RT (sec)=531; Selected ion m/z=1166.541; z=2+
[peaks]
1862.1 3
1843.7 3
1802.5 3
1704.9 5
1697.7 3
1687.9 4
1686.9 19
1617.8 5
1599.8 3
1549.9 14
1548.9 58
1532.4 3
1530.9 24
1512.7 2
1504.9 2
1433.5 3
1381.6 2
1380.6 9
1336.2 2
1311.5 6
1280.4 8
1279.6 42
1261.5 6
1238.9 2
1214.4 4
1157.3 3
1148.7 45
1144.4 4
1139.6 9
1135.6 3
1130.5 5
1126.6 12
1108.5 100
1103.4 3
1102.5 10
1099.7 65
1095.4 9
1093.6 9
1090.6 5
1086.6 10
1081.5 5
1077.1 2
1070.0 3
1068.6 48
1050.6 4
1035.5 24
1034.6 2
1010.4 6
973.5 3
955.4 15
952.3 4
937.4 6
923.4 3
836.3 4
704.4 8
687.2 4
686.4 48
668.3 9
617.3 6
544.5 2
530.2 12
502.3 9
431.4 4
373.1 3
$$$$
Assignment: [TMT6plex]-SNVSS[Phospho]PATPTASSSSSTTPTR, good, 95%
Modified residues: a TMT 6/10/11-plex tag on the N-terminus and phosphorylation on S5; Theoretical neutral mass: 2331.0794 Da; Matched intensity: 40%; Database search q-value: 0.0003
Fragment ions: y(3) (373.1), b(2) (431.4), a(3) (502.3), b(3) (530.2), b(4) (617.3), b(5)-H3PO4 (686.4), b(5)-H3PO4 13C (687.2), y(8) (836.3), y(9) (923.4), b(7) (952.3), b(8)-H3PO4 (955.4), y(10) (1010.4), b(8)-H2O (1035.5), y(11) (1081.5), y(13)-H2O (1261.5), y(13) (1279.6), y(13) 13C (1280.4), b(12)-H3PO4 (1311.5), y(14) (1380.6), y(14) 13C (1381.6), y(16) (1548.9), y(16) 13C (1549.9), y(17)-H3PO4 (1617.8), y(17)-H2O (1697.7), y(18)-H3PO4 (1704.9)

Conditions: Organism of origin: Homo sapiens. The sample: strain: HEK293T; material: cells; extract: phosphopeptide enrichment (Fe-NTA); fraction: 4. Digest: trypsin. How were the spectra acquired? On Orbitrap Fusion Lumos, using CID. MS2 resolution: low (0.5 m/z tolerance).